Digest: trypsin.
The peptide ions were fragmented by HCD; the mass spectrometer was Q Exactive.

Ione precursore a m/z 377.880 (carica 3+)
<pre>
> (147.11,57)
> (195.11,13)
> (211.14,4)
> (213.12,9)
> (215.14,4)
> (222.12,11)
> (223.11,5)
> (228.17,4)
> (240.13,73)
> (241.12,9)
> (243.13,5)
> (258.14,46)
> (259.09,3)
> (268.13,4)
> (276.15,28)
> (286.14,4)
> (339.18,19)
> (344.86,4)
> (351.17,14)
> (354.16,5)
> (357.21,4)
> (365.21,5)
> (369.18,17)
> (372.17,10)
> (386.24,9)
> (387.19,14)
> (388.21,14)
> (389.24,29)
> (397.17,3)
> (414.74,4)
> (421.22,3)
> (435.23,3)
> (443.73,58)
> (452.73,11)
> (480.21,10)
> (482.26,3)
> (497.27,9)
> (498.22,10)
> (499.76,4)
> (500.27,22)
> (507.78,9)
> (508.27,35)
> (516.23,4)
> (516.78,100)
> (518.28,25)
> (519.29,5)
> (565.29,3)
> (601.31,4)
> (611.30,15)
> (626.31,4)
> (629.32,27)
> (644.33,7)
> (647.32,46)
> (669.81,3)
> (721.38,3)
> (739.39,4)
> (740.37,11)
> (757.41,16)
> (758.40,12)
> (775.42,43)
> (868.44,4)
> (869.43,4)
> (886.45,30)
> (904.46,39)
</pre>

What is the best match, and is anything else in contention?
VKEKEELEK (near certain)

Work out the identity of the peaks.
147.11 y1, 211.14 b2-17, 215.14 EL-28 internal, 228.17 b2, 243.13 EL internal, 258.14 y2-18, 259.09 EE internal, 276.15 y2, 344.86 y8^3, 354.16 EEL-18 internal, 357.21 b3, 369.18 EKE-18 internal, 372.17 EEL internal, 386.24 KEK internal, 387.19 EKE internal, 388.21 y6^2, 389.24 y3, 443.73 y7-18^2, 452.73 y7^2, 500.27 y4-18, 507.78 y8-18^2, 508.27 y8-17^2, 516.23 EKEE internal, 516.78 y8^2, 518.28 y4, 629.32 y5-18, 647.32 y5, 757.41 y6-18, 758.40 y6-17, 775.42 y6, 886.45 y7-18, 904.46 y7